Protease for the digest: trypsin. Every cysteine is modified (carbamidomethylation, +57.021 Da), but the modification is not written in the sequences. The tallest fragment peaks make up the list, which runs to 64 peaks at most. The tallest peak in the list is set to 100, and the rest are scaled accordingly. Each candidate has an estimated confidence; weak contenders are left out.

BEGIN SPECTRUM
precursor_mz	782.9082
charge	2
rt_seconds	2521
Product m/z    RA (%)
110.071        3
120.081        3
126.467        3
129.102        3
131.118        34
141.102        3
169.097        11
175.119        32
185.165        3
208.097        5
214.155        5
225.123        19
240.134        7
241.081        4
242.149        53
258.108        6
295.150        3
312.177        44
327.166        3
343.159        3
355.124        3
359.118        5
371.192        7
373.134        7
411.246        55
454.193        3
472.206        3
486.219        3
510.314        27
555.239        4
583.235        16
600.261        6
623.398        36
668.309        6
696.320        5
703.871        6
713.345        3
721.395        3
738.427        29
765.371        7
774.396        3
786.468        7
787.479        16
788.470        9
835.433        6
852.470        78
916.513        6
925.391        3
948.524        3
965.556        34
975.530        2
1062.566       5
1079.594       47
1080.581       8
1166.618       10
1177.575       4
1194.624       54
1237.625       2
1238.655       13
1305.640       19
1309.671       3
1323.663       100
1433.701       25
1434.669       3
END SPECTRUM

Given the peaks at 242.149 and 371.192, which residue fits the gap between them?
The separation is 129.043, consistent with glutamate (E) at residue mass 129.043.

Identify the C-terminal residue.
Arginine (R)

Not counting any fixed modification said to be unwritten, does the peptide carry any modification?
Nope.

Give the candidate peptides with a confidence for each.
{"LQEDNLNDLVVHR": 0.99}

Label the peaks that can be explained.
[(175.119, "y(1) +R"), (312.177, "y(2) +H"), (411.246, "y(3) +V"), (510.314, "y(4) +V"), (623.398, "y(5) +L"), (738.427, "y(6) +D"), (852.470, "y(7) +N"), (965.556, "y(8) +L"), (1079.594, "y(9) +N"), (1194.624, "y(10) +D"), (1323.663, "y(11) +E"), (242.149, "b(2) +LQ"), (371.192, "b(3) +E"), (486.219, "b(4) +D"), (600.261, "b(5) +N"), (713.345, "b(6) +L"), (295.150, "y(2)-NH3"), (721.395, "y(6)-NH3"), (948.524, "y(8)-NH3"), (1062.566, "y(9)-NH3"), (1433.701, "y(12)-H2O"), (225.123, "b(2)-NH3"), (583.235, "b(5)-NH3"), (696.320, "b(6)-NH3"), (925.391, "b(8)-NH3"), (214.155, "a(2)"), (774.396, "precursor-NH3++"), (258.108, "int(QE)"), (343.159, "int(DNL)"), (355.124, "int(QED-H2O)"), (359.118, "int(EDN)"), (373.134, "int(QED)"), (472.206, "int(EDNL)"), (110.071, "H immonium")]

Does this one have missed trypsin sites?
Zero.

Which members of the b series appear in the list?
b2, b3, b4, b5 and b6.

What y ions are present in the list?
y1, y2, y3, y4, y5, y6, y7, y8, y9, y10 and y11.

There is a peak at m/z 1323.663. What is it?
The peak at m/z 1323.663 comes from y(11), that is, the last 11 residues (EDNLNDLVVHR), charge 1+.